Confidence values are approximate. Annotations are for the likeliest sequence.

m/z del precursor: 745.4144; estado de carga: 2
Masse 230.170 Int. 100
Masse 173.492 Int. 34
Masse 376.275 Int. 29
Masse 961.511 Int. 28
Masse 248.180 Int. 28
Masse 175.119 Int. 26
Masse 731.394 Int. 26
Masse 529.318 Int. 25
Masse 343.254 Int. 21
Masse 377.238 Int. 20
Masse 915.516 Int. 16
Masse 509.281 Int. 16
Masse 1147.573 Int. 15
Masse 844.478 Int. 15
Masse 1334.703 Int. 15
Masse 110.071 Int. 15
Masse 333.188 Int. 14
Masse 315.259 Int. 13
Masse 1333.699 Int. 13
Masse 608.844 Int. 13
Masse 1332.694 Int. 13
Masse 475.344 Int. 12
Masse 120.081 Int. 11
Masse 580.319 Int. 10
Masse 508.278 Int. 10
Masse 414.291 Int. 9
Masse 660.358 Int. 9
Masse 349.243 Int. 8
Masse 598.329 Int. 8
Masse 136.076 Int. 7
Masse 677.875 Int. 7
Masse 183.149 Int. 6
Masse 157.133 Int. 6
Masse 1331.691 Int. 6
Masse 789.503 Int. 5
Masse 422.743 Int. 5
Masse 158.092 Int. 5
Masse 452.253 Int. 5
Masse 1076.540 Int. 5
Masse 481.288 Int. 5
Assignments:
- y1, 175.119
- y3, 333.188
- y9, 961.511
- y10, 1076.540
- y11, 1147.573
- b1, 343.254
- b2, 414.291
- b3, 529.318
- b4, 660.358
- b5, 731.394
- b6, 844.478
- b7, 915.516
- y1-NH3, 158.092
- a1, 315.259
- tag ion, 230.170
Proposed peptide: [TMT6plex]-LADMALALESAR
Estimated probability: 0.99
Mods: a TMT 6/10/11-plex tag on the N-terminus
Cleavages seen: 9 of 11
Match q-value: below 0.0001
Observed mass: 1488.814 Da
Order taken from the database: L8-E9, S10-A11

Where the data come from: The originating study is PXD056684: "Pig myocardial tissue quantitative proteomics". Sample from Sus scrofa domesticus. Proteins were digested with trypsin. Data were collected with HCD fragmentation on Orbitrap Fusion.